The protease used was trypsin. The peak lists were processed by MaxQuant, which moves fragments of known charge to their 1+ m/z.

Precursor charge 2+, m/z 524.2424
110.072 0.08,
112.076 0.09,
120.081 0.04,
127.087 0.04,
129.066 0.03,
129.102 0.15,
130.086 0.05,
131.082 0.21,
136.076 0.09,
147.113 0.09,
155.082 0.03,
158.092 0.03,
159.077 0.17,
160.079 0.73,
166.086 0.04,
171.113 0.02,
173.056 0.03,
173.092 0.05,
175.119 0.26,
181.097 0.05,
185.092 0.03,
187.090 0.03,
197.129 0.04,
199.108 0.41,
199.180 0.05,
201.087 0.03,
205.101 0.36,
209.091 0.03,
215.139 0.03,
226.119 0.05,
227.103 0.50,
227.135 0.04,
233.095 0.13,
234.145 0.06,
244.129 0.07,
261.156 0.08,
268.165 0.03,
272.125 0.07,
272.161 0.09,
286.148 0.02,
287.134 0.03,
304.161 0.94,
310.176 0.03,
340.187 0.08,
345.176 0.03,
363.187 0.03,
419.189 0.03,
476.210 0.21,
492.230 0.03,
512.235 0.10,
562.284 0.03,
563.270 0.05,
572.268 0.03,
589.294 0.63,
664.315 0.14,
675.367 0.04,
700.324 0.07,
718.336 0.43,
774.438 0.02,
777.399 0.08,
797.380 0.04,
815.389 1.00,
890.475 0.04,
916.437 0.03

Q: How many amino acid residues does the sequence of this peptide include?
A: Its length is 9 residues.

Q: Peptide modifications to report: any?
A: No, none to report.

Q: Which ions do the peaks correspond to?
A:
- y1 +R, 175.119
- y2 +E, 304.161
- y3 +D, 419.189
- y4 +G, 476.210
- y5 +L, 589.294
- y6 +E, 718.336
- y7 +P, 815.389
- y8 +T, 916.437
- b2 +MT, 233.095
- y1-NH3, 158.092
- y2-H2O, 286.148
- y2-NH3, 287.134
- y6-H2O, 700.324
- y7-H2O, 797.380
- a2, 205.101
- int(LG), 171.113
- int(GD), 173.056
- int(TP-H2O), 181.097
- int(TP), 199.108
- int(PE-H2O), 209.091
- int(PE), 227.103
- int(PEL), 340.187
- int(PELGD), 512.235

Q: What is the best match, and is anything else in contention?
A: MTPELGDER [99%]

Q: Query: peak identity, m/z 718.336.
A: It is y6 at m/z 718.336: the last 6 residues (ELGDER), charge 1+.

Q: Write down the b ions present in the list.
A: b2.